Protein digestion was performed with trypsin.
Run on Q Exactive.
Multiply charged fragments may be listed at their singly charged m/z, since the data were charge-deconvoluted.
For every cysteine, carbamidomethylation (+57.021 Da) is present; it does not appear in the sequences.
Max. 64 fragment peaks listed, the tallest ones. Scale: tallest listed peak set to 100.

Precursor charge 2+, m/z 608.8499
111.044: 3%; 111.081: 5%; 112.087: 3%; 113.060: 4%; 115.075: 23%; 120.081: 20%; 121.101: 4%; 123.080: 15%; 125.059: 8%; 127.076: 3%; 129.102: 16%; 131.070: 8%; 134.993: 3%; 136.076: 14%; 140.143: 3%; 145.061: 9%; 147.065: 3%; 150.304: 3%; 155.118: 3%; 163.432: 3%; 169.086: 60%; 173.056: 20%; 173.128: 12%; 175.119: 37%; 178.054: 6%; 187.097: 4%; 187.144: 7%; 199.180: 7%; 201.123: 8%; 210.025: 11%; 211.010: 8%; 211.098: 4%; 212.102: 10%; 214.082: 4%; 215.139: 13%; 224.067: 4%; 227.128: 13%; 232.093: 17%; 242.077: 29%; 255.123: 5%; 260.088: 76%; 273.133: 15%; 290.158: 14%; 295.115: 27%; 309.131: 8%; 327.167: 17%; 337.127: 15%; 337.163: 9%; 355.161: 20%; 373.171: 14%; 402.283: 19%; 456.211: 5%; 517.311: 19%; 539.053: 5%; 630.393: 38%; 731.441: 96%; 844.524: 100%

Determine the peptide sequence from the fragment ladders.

For the precursor at m/z 608.8499 in charge state 2+, the neutral mass is 1215.685 Da.

y-ion series, C-terminus onward, starting at 19.018 (water plus a proton):
y1 175.119: +156.101 = R
y3 402.283: +227.164 = perhaps K + V (order unknown)
y4 517.311: +115.028 = D
y5 630.393: +113.082 = L/I
y6 731.441: +101.048 = T
y7 844.524: +113.083 = L/I
From the last y ion to the intact peptide (MH+): 372.17 = a mass that would fit W + W

b ions, from the N-terminus, starting at a proton (1.007):
b2 173.056: +172.049 = perhaps D + G (order unknown)
b3 260.088: +87.032 = S
b4 373.171: +113.083 = L/I

The steps fix [172.049 Da]SLLTLD[227.164 Da]R, where a mass stands for residues that they leave open. Mass does not tell L from I, so L stands for either.

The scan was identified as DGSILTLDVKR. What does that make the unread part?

DG weighs 172.048, for the gap of 172.049.
VK weighs 227.163, for the gap of 227.164.
The whole peptide comes to 1215.682 Da, against 1215.685 measured.

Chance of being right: 0.99
Peak annotations: 112.087 immonium R-NH3, 145.061 a2, 173.056 b2, 173.128 int(SI-CO), 175.119 y1, 187.144 int(LT-CO), 201.123 int(SI), 215.139 int(LT), 232.093 a3, 242.077 b3-H2O, 260.088 b3, 355.161 b4-H2O, 373.171 b4, 402.283 y3, 517.311 y4, 630.393 y5, 731.441 y6, 844.524 y7